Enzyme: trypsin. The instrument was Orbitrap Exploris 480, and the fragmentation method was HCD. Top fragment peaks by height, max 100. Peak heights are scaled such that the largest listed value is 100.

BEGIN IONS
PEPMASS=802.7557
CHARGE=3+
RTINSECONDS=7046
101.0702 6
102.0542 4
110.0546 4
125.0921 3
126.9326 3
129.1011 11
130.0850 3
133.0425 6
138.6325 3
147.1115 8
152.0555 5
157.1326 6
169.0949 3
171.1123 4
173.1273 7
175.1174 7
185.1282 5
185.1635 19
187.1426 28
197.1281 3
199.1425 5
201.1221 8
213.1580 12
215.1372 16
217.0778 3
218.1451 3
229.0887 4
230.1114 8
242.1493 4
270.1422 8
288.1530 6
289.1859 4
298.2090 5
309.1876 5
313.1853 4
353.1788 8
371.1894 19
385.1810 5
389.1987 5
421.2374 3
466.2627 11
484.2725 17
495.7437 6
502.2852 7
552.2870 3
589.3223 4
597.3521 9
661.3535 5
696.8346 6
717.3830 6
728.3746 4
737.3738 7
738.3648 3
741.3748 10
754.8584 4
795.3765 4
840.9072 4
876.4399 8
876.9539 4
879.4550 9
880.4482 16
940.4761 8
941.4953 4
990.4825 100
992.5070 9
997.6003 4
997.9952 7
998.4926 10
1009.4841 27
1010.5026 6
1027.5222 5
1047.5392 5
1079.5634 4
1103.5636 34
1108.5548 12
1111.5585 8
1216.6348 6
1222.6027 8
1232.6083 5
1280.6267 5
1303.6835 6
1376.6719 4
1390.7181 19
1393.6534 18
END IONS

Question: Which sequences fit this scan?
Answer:
- ALGAVDKAATEVC(cam)QLFDKNVTR 0.99

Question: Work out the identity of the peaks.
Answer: y1+ +R = 175.1174, y5++ = 309.1876, y7+ +FD = 879.4550, y10+ +C(cam)QL = 1280.6267, y14++ = 840.9072, y15++ +A = 876.4399, y16++ +K = 940.4761, y17++ +D = 997.9952, y18++ +V = 1047.5392, y20++ +GA = 1111.5585, y20+++ = 741.3748, b2+ +AL = 185.1282, b3+ +G = 242.1493, b4+ +A = 313.1853, b11+ = 1027.5222, y9-NH3+ = 1103.5636, y9-NH3++ = 552.2870, b11-NH3+ = 1010.5026, a2+ = 157.1326, immonium Q = 101.0702, immonium E = 102.0542, immonium C(cam) = 133.0425, y17++ iso1 = 998.4926
Another precursor seems to contribute: TISSILPIVDDFER, charge 2, m/z 802.93; its peaks: b2+ = 215.1372, b4+ = 389.1987, b5+ = 502.2852, y8+ = 990.4825, y11+ = 1303.6835, y12+ = 1390.7181